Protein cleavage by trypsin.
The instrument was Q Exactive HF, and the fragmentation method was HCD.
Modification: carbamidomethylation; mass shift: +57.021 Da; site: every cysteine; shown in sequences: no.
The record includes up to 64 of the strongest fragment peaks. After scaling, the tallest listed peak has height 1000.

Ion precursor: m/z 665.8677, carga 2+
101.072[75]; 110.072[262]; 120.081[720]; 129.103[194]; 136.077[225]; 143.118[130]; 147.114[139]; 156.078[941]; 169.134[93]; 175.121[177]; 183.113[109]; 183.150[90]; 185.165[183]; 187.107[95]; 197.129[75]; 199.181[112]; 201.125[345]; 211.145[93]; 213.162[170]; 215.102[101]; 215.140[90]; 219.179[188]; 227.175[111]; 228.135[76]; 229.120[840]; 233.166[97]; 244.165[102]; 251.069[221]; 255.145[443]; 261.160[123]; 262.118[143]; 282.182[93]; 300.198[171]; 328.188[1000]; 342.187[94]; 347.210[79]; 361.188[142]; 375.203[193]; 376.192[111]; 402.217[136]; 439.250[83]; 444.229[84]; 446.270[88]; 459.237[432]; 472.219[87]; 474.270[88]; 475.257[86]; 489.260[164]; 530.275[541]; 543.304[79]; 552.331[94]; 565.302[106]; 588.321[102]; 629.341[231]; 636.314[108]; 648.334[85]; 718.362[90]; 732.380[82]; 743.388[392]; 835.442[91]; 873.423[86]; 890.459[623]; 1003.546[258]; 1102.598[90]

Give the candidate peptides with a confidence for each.
1. LDVLFNVAGFVH [near certain]

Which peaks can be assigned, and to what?
| m/z | ion |
|---|---|
| 156.078 | y1 |
| 255.145 | y2 |
| 402.217 | y3 |
| 459.237 | y4 |
| 530.275 | y5 |
| 629.341 | y6 |
| 743.388 | y7 |
| 890.459 | y8 |
| 1003.546 | y9 |
| 1102.598 | y10 |
| 229.120 | b2 |
| 328.188 | b3 |
| 873.423 | y8-NH3 |
| 543.304 | y10-NH3²⁺ |
| 201.125 | a2 |
| 300.198 | a3 |
| 185.165 | VL-CO internal |
| 187.107 | DV-CO internal |
| 213.162 | VL internal |
| 215.102 | DV internal |
| 228.135 | VAG internal |
| 233.166 | LF-CO internal |
| 261.160 | LF internal |
| 262.118 | FN internal |
| 361.188 | FNV internal |
| 375.203 | LFN internal |
| 474.270 | VLFN internal |
| 475.257 | DVLF internal |
| 110.072 | Imm-H |
| 120.081 | Imm-F |

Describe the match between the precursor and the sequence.
The m/z calculates to 665.8613, so the error is +9.6 ppm.